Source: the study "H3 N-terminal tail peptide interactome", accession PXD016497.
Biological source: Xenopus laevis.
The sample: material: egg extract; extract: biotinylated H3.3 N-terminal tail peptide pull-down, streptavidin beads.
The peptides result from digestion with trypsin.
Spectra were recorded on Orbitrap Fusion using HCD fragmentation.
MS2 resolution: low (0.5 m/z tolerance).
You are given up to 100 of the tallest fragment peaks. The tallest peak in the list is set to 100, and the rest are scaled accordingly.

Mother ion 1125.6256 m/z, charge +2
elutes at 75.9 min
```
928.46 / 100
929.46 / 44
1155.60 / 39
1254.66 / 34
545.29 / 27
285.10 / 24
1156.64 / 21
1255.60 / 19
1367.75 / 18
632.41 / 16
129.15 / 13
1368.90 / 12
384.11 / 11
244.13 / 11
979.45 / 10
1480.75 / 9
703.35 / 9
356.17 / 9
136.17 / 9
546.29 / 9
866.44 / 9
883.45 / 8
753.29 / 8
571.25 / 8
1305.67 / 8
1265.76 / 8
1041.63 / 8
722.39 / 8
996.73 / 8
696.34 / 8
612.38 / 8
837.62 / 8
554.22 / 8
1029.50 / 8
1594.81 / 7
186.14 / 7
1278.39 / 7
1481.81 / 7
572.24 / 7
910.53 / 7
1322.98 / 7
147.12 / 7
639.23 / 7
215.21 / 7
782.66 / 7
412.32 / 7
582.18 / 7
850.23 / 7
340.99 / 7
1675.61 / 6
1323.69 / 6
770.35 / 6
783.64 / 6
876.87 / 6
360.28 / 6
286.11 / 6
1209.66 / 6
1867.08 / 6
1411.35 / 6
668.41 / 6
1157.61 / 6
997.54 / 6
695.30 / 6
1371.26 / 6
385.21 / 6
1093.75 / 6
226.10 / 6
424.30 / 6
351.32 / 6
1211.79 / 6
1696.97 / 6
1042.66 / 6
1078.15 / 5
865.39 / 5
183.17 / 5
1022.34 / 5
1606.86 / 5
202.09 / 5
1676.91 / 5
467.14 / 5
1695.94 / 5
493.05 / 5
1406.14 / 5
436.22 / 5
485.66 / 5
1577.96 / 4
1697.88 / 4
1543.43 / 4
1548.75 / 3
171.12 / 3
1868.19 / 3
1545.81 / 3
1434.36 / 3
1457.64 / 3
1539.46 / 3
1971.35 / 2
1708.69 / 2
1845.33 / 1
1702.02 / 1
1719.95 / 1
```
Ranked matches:
1. VANVGNTNLLVNIPQASPTSLK	very high, 99%
Theoretical neutral mass: 2249.2379 Da | Intensity explained: 61% | Protein match: Uncharacterized protein LOC100158394 isoform X1 (gatad2a.S, A0A8J0U284) | Residues: 306-327 | Organism: Xenopus laevis | Observed mass: 2249.237 Da | Residues whose order the peaks leave open: V1-A2, G5-N6, P14-Q15, P18-L21
Annotation: y9 at 928.46, y9 M+1 at 929.46, y11 at 1155.60, y12 at 1254.66, y5 at 545.29, b3 at 285.10, y11 M+1 at 1156.64, y12 M+1 at 1255.60, y13 at 1367.75, y6 at 632.41, y1-18 at 129.15, y13 M+1 at 1368.90, b4 at 384.11, b10-17 at 979.45, y14 at 1480.75, y7 at 703.35, a4 at 356.17, y5 M+1 at 546.29, b9-17 at 866.44, b9 at 883.45, b8-17 at 753.29, b13-17 at 1305.67, y10 at 1041.63, y15 at 1594.81, y14 M+1 at 1481.81, y9-18 at 910.53, y1 at 147.12, b7-17 at 639.23, b8 at 770.35, b12 at 1209.66, y18 at 1867.08, b5-17 at 424.30, y16 M+1 at 1696.97, y10 M+1 at 1042.66, b9-18 at 865.39, y16 at 1695.94, b2 at 171.12, y18 M+1 at 1868.19